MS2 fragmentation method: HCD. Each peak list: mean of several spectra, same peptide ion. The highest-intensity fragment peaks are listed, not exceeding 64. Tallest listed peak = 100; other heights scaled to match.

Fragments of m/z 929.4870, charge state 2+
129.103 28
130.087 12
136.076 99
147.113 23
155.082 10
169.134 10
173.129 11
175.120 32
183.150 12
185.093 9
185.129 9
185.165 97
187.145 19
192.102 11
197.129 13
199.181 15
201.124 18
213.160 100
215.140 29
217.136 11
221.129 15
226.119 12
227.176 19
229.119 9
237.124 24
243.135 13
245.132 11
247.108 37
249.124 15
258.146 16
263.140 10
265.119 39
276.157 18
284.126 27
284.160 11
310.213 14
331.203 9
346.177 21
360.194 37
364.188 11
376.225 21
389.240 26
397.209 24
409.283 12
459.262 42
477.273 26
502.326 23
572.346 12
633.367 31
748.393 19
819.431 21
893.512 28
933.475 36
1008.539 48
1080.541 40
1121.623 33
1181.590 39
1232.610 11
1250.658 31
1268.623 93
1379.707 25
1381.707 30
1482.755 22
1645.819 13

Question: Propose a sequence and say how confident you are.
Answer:
#1 LVYTLSTFNADMLLEK 0.99

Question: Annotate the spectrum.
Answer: 129.103 is y1-H2O | 130.087 is y1-NH3 | 136.076 is Imm-Y | 147.113 is y1 | 173.129 is internal LS-CO | 185.165 is a2 | 187.145 is internal TL-CO | 197.129 is internal TL-H2O | 199.181 is internal LL-CO | 201.124 is internal LS | 213.160 is b2 | 215.140 is internal TL | 217.136 is internal ML-CO | 221.129 is internal TF-CO | 227.176 is internal LL | 237.124 is internal YT-CO | 243.135 is internal LE | 245.132 is internal ML | 247.108 is internal YT-H2O | 249.124 is internal TF | 258.146 is y2-H2O | 263.140 is internal VY | 265.119 is internal YT | 276.157 is y2 | 346.177 is internal VYT-H2O | 364.188 is internal VYT | 376.225 is b3 | 389.240 is y3 | 459.262 is b4-H2O | 477.273 is b4 | 502.326 is y4 | 572.346 is b5-H2O | 633.367 is y5 | 748.393 is y6 | 819.431 is y7 | 933.475 is y8 | 1080.541 is y9 | 1181.590 is y10 | 1268.623 is y11 | 1381.707 is y12 | 1482.755 is y13 | 1645.819 is y14

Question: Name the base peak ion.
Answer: That's b2 at m/z 213.160, in other words the first 2 residues (LV), charge 1+.